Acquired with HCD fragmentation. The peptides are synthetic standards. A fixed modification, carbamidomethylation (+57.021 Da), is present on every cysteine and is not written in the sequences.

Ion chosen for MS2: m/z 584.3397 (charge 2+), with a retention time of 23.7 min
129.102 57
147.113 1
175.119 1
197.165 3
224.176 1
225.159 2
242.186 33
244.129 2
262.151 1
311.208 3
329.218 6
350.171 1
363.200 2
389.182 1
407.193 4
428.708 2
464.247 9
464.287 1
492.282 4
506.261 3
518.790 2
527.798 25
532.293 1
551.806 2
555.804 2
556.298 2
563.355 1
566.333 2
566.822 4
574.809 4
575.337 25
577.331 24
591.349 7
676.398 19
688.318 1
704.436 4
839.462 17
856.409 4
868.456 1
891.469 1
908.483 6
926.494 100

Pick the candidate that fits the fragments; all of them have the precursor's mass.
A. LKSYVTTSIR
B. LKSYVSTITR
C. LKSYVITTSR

Option C. Series b and y, matched ions: 10 for A, 10 for B and 14 for C.

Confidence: 99%
Fragment annotation: 926.494 (y8), 242.186 (b2), 527.798 (y9(2+)), 575.337 (precursor-18(2+)), 577.331 (y5), 676.398 (y6), 839.462 (y7), 464.247 (y4), 591.349 (b5), 329.218 (b3), 908.483 (y8-18), 704.436 (b6), 492.282 (b4), 311.208 (b3-18), 363.200 (y3), 225.159 (b2-17), 518.790 (y9-18(2+)), 175.119 (y1), 224.176 (b2-18), 563.355 (a5), 350.171 (int. SYV), 464.287 (a4), 262.151 (y2)